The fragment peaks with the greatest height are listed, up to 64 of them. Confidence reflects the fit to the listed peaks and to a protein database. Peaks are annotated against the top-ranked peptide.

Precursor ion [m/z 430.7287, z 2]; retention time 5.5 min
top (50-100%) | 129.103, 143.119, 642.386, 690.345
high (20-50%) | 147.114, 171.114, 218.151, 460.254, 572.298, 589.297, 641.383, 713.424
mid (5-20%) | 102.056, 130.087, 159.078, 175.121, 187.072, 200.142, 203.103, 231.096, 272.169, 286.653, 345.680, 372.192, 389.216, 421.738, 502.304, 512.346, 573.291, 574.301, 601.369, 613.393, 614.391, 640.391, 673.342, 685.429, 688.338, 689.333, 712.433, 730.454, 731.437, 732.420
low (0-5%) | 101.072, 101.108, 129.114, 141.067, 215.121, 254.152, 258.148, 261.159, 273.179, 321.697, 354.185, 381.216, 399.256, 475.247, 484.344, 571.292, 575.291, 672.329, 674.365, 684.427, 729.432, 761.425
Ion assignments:
  143.119 a2
  690.345 y7
  129.103 y1-H2O
  460.254 y5
  147.114 y1
  589.297 y6
  171.114 b2
  130.087 y1-NH3
  389.216 y4
  102.056 imm E
  372.192 y4-NH3
  345.680 y7++
  101.108 imm K
  672.329 y7-H2O
  258.148 y2-NH3
  254.152 b3-H2O
  101.072 imm Q
Interpretation: GITEAGGQK
ID confidence: firm, 99%
PTMs: none
Formula: C35H61N11O14
Theoretical neutral mass: 859.4399 Da
Precursor mass error: +3.4 ppm
Intensity explained: 50%
Bond coverage: 5 of 8
Protein: UDP-N-acetylmuramoylalanine--D-glutamate ligase (murD, A0A8S0X6Y9)
Protein positions: 473-481
Taxon: Acididesulfobacillus acetoxydans
Neutral mass: 859.443 Da
Residues the ladder does not order: G1-I2, G6-Q8

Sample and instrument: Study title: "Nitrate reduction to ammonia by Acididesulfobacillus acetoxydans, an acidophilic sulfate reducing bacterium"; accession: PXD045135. In terms of species, the sample is from Acididesulfobacillus acetoxydans. Sample conditions: strain: DSM 29876; material: cells; medium: anoxic basal medium with glycerol and yeast extract; time: mid-exponential phase; treatment: nitrate as electron acceptor (20 mM nitrate). Enzyme: trypsin. The instrument was Orbitrap Exploris 480, and the fragmentation method was HCD.